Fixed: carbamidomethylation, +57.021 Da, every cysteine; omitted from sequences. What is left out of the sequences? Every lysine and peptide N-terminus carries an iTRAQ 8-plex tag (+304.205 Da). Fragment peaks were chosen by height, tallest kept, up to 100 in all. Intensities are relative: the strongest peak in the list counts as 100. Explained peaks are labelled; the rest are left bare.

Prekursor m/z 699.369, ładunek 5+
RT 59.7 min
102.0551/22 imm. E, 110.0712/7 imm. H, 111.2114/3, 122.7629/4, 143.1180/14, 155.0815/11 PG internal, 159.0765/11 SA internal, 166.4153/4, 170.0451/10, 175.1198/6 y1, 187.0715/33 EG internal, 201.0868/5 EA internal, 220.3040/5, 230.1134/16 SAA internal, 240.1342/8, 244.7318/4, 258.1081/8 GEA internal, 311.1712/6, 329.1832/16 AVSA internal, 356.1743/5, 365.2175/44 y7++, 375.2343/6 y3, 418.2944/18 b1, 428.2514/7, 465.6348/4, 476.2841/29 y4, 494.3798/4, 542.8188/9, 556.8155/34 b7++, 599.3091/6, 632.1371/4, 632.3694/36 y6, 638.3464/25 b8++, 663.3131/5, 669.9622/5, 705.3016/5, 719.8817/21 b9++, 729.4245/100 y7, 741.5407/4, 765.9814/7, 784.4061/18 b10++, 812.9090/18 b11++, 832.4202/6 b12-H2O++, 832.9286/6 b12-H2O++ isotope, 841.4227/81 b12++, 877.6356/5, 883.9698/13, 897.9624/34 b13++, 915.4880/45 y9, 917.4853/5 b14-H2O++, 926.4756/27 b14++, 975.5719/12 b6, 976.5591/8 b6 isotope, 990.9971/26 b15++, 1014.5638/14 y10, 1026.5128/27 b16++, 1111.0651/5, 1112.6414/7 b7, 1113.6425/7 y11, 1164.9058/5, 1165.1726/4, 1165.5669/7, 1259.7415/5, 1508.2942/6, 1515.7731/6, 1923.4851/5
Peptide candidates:
  ILTVEDHYYEGGIGEAVSAAVVGEPGVTVTR (99%)
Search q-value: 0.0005
Observed mass: 3491.809 Da
Order taken from the database: L2-D6, V17-A20, G23-E24, G26-V27, V29-T30

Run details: The sample was prepared from Rattus rattus. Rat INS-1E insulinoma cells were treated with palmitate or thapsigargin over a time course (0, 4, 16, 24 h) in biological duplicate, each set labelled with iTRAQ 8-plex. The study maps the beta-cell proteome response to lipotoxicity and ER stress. Sample details: material: INS-1E insulinoma cells; strain: INS-1E. Proteolysis was carried out with trypsin. Peptides were fragmented with HCD and the spectra were recorded on LTQ Orbitrap Velos.